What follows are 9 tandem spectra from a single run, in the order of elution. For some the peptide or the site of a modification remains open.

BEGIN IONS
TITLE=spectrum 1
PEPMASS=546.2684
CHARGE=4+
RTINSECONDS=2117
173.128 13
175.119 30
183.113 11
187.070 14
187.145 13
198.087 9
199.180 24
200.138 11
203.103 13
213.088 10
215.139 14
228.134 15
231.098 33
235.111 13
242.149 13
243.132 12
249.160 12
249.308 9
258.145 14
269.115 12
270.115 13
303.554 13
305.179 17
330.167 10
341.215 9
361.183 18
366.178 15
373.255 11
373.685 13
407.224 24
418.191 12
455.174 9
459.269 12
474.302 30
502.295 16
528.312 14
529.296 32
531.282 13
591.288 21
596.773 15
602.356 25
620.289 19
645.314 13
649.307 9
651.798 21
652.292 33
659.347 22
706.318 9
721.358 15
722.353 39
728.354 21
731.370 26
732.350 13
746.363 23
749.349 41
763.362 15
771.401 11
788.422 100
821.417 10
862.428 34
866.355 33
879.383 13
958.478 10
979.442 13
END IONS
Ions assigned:
ion	m/z
y2-NH3	258.145
b7^2	373.685
b4	418.191
b5	531.282
y10^2	596.773
b6	645.314
y11-H2O^2	651.798
y11-NH3^2	652.292
y6	722.353
b7-H2O	728.354
b7	746.363
b14-NH3^2	749.349
y7	821.417
y8	958.478
Rank 1: KDSSINTIQSM(+15.99)HVGEFNQK isolated at M+3, probability 0.90
PTMs: oxidation on M11 | Neutral mass: 2181.044 Da (M+3 peak)

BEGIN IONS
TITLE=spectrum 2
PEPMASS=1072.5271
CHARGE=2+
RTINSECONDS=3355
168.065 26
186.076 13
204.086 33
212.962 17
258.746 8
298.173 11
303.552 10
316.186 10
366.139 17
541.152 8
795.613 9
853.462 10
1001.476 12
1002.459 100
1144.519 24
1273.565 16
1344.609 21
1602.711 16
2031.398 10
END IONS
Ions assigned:
ion	m/z
b3-H2O	298.173
b3	316.186
b8-H2O	853.462
y11	1002.459
y13	1144.519
y14	1273.565
y15	1344.609
y17	1602.711
Rank 1: LTTIIEEAEAAPSQGGGASGQ(+0.98)R, probability 0.45; else LTTIIEEAEAAPSQ(+0.98)GGGASGQR, probability 0.40
Neutral mass: 2143.040 Da

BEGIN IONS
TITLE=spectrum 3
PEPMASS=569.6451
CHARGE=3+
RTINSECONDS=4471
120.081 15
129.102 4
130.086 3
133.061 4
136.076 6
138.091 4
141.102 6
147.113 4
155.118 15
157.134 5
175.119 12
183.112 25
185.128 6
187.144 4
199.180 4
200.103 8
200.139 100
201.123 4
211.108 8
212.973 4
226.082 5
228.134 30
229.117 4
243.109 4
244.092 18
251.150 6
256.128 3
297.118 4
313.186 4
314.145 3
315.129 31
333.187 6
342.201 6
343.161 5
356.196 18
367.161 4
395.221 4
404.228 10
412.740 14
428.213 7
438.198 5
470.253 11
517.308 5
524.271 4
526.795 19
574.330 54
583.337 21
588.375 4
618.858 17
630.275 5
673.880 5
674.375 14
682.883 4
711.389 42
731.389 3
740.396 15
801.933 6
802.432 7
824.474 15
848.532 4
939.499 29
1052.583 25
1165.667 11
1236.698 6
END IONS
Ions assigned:
ion	m/z
AL-CO internal	157.134
y1	175.119
AL internal	185.128
QA internal	200.103
a2	200.139
LN(+0.98)-CO internal	201.123
b2-NH3	211.108
b2	228.134
LN(+0.98) internal	229.117
N(+0.98)Q internal	244.092
LH internal	251.150
QAL internal	313.186
N(+0.98)QA internal	315.129
y3	333.187
LLD internal	342.201
b3	343.161
y7^2	356.196
y4	404.228
y8^2	412.740
LN(+0.98)QA internal	428.213
y9^2	470.253
y5	517.308
y10^2	526.795
y6	574.330
y11^2	583.337
y12^2	618.858
y13-H2O^2	673.880
y13-NH3^2	674.375
y13^2	682.883
y7	711.389
b14^2	731.389
y14^2	740.396
y8	824.474
y9	939.499
y10	1052.583
y11	1165.667
y12	1236.698
Rank 1: NLN(+0.98)QALLDLHGLASAR, probability 0.98
PTMs: deamidation on N3 | Neutral mass: 1705.913 Da

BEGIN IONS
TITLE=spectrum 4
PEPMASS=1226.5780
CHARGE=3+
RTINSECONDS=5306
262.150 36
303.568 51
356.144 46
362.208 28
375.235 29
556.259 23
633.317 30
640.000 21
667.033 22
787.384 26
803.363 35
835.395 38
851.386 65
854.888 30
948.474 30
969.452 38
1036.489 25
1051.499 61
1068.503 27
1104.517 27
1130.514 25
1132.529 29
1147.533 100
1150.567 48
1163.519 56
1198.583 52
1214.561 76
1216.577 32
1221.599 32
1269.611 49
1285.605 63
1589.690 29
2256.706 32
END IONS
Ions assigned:
ion	m/z
y2	262.150
PEE internal	356.144
y3	375.235
PEELS internal	556.259
y5	633.317
y7	851.386
y9	1051.499
b11-NH3	1130.514
b11	1147.533
y10-CH4SO	1150.567
y10	1214.561
y11-CH4SO	1221.599
y11	1285.605
Rank 1: MGELGLMAMNVPEELSGAGLDYLAYSIAM(+15.99)EEISR isolated at M+1, probability 0.55
Neutral mass: 3676.712 Da (M+1 peak)

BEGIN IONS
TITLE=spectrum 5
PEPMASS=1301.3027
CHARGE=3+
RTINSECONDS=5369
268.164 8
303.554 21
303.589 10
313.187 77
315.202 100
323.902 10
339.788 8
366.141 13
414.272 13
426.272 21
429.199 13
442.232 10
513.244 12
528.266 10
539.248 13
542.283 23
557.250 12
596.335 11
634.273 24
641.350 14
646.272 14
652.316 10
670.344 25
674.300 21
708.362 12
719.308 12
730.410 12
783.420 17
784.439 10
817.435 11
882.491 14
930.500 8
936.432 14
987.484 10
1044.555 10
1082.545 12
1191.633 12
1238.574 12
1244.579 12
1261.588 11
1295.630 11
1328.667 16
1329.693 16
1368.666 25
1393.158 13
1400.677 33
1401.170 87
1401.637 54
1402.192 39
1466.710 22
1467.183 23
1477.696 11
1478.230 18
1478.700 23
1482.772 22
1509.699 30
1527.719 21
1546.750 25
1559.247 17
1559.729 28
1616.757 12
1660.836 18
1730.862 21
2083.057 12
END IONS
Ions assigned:
ion	m/z
VPA internal	268.164
b3	313.187
y3	315.202
y4	414.272
b4	426.272
AIED internal	429.199
b6	670.344
PDIFMD internal	719.308
y7	730.410
b7	783.420
y8	817.435
b8	882.491
y10	1044.555
b10-H2O	1082.545
y11	1191.633
b12-NH3	1295.630
y25-CH4SO^2	1368.666
y25^2	1400.677
y25^2 13C	1401.170
y27-CH4SO^2	1477.696
y14-CH4SO	1482.772
y27^2	1509.699
y14	1546.750
y28^2	1559.247
y16	1730.862
Rank 1: LQAIEDLVSMPDIFMDTSYAIAM(+15.99)HFNLSTSQVPAK isolated at M+2, probability 0.80
Neutral mass: 3900.886 Da (M+2 peak)

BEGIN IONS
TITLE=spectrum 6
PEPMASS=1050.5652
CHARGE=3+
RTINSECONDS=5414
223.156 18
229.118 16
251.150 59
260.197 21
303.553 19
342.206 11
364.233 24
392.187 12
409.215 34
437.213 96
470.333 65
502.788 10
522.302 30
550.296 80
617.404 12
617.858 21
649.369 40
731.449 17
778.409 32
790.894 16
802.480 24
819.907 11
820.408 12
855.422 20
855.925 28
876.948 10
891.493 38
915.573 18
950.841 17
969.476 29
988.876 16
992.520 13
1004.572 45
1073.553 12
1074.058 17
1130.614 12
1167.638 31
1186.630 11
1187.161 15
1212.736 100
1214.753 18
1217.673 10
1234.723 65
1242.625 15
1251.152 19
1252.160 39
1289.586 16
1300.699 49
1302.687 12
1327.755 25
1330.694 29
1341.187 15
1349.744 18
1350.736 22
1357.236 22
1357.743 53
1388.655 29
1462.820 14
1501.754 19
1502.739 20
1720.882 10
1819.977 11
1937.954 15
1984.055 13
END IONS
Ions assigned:
ion	m/z
IH-CO internal	223.156
DI internal	229.118
IH internal	251.150
y2	260.197
IHL internal	364.233
a4	409.215
b4	437.213
y4	470.333
b9^2	502.788
a5	522.302
b5	550.296
y5	617.404
b6	649.369
y6	731.449
b7	778.409
b13^2	790.894
y7	802.480
b14^2	855.422
b14^2 13C	855.925
b8	891.493
y8	915.573
y24^3	950.841
b16^2	969.476
b9	1004.572
y18^2	1073.553
y18^2 13C	1074.058
b10	1167.638
y20^2	1186.630
y11	1212.736
y21^2	1251.152
y22^2	1300.699
y12	1327.755
b11	1330.694
y23^2	1357.236
y23^2 13C	1357.743
y15	1720.882
y16	1819.977
b16	1937.954
Rank 1: ADIHLVELLYYVEELDPSLLANFPLLK with a sodium ion in place of a proton (+21.982 Da); the site is not settled, probability 0.90
Neutral mass: 3148.674 Da

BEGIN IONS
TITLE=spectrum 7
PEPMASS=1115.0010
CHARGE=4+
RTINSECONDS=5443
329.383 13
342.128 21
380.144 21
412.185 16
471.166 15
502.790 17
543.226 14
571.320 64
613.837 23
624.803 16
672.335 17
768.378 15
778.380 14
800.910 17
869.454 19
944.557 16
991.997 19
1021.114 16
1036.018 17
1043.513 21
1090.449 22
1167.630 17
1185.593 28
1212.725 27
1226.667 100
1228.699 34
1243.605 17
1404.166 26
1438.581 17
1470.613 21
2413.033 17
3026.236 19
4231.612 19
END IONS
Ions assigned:
ion	m/z
SYE internal	380.144
y5	571.320
y11^2	613.837
y18^2	1043.513
b8	1090.449
y11	1226.667
Rank 1: TMGHQWYWSYEYTDYEDLSFDSYM(+15.99)IPTSELKPGELR isolated at M+3, probability 0.55
Neutral mass: 4455.975 Da (M+3 peak)

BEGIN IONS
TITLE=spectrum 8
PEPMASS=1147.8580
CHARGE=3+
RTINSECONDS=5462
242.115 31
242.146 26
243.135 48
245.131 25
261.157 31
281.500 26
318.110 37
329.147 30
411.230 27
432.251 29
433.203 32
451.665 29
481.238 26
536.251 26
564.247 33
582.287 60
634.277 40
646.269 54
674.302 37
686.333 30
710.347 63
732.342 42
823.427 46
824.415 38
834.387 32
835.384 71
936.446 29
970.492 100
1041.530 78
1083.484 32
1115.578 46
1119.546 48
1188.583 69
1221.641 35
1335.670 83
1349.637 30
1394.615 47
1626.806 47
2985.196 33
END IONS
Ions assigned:
ion	m/z
b3	318.110
y4	481.238
a5	536.251
b5	564.247
y5	582.287
y6	710.347
y7	823.427
y8	970.492
y9	1041.530
y10	1188.583
y11	1335.670
Rank 1: AMDFVSQEQGEMTM(+15.99)LYDLFFAFLQTGNYK isolated at M+1, probability 0.50; else AMDFVSQEQGEM(+15.99)TMLYDLFFAFLQTGNYK isolated at M+1, probability 0.40
Neutral mass: 3440.552 Da (M+1 peak)

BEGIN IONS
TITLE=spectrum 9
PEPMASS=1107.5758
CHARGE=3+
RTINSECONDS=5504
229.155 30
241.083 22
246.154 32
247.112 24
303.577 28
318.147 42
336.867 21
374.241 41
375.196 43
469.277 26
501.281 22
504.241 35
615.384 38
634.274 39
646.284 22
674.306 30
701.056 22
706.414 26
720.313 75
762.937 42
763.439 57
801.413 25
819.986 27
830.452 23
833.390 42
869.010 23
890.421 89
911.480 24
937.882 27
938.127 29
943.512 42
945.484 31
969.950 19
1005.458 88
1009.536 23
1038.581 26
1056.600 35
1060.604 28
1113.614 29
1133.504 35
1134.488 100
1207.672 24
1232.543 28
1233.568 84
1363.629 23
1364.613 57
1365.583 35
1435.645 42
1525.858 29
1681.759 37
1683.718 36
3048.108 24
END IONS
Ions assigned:
ion	m/z
y2	246.154
VM(+15.99) internal	247.112
VM(+15.99)A internal	318.147
b3	374.241
y3	375.196
y4	504.241
b6	615.384
y6	720.313
y7	833.390
y8	890.421
b10	943.512
y9	1005.458
b11-H2O	1038.581
b11	1056.600
b12	1113.614
y10	1134.488
y11	1233.568
y12	1364.613
y13	1435.645
y15	1681.759
Rank 1: ILFLGAGEAALGIANLIVM(+15.99)AMVEN(+0.98)GLSEEEAR isolated at M+2, probability 0.90
PTMs: oxidation on M19 and deamidation on N24 | Neutral mass: 3319.706 Da (M+2 peak)

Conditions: The sample was prepared from Bos taurus. The sample: strain: German Holstein; material: kidney cortex and medulla; medium: total mixed ration, 15% crude protein. Enzyme: trypsin. Instrument: Q Exactive HF.